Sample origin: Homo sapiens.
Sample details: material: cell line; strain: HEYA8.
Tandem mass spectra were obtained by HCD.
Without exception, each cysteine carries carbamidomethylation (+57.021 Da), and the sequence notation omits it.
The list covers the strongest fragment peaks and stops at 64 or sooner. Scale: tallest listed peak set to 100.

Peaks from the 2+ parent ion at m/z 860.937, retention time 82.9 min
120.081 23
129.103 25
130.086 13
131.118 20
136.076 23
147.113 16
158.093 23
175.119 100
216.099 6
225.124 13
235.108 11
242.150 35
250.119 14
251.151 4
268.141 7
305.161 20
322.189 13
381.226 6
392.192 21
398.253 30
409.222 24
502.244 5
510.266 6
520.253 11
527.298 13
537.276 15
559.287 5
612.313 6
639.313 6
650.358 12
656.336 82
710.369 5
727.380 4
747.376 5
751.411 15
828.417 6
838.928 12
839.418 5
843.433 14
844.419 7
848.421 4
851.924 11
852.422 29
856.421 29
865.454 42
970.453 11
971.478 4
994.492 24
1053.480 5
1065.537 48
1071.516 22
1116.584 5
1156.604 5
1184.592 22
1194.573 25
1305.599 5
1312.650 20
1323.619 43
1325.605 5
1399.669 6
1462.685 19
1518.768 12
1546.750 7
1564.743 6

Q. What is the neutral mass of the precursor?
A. From (m/z − 1.00728) × 2 we get 1719.859 Da.

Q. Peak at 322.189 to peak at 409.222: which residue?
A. The step is 87.033; serine (S) has residue mass 87.032 and matches it.

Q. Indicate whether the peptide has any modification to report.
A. No modification to report.

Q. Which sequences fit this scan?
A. LQREEAENTLQSFR (0.99)

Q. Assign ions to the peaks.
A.
y1 175.12
b5 656.34
y9 1065.54
y11 1323.62
y7 865.45
b2 242.15
b3 398.25
prec-17^2 852.42
b7 856.42
y10 1194.57
y3 409.22
y8 994.49
y1-17 158.09
immonium F 120.08
b10 1184.59
b9 1071.52
y3-17 392.19
b11 1312.65
y2-17 305.16
y12-17 1462.69
y6 751.41
y4 537.28
y2 322.19
b2-17 225.12
b4 527.30
y5 650.36
y4-17 520.25
b8 970.45
prec-18^2 851.92
internal-SF 235.11
b13 1546.75
b3-17 381.23
internal-NT 216.10
b12 1399.67
b4-17 510.27
b5-17 639.31
a7 828.42
a10 1156.60
y11-18 1305.60
b9-18 1053.48
y7-17 848.42
b6 727.38

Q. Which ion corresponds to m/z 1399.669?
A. m/z 1399.669, ion b12, the first 12 residues (LQREEAENTLQS), charge 1+.